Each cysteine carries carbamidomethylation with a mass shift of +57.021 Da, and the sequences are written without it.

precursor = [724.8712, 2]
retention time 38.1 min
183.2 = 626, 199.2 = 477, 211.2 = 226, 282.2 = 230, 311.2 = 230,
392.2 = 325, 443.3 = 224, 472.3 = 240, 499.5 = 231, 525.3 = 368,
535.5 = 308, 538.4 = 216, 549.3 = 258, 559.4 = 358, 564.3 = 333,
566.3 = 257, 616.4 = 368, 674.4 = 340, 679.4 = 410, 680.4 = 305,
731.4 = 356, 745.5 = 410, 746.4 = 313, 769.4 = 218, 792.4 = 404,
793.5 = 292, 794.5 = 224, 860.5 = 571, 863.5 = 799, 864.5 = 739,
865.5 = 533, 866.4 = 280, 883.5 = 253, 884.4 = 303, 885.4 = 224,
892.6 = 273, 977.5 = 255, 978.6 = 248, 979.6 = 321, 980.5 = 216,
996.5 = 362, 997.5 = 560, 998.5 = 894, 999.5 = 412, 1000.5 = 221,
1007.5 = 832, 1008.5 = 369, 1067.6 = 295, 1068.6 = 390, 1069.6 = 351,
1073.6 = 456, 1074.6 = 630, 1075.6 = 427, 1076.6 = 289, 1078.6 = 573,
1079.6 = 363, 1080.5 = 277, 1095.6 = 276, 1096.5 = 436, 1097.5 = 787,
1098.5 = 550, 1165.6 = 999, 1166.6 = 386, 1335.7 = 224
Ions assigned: y5 616.4, y6 +D 731.4, y7 +E 860.5, y8 +F 1007.5, y9 +A 1078.6, y10 +S 1165.6, y12 +GI 1335.7, y8 isotope 1008.5, y9 isotope 1079.6, y10 isotope 1166.6
Peptide: IGISAFEDALQER, highly likely
Modified residues: none; Theoretical neutral mass: 1447.7307 Da; Intensity explained: 20%; Bond coverage: 7 of 12; Observed mass: 1447.728 Da

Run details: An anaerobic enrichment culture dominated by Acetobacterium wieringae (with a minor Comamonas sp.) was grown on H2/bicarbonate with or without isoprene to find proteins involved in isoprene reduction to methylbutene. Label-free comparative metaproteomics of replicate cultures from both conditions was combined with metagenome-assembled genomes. Proteolysis was carried out with trypsin. Precursors were fragmented using HCD; instrument: Orbitrap Fusion Lumos. Fragment m/z values are accurate only to about 0.5.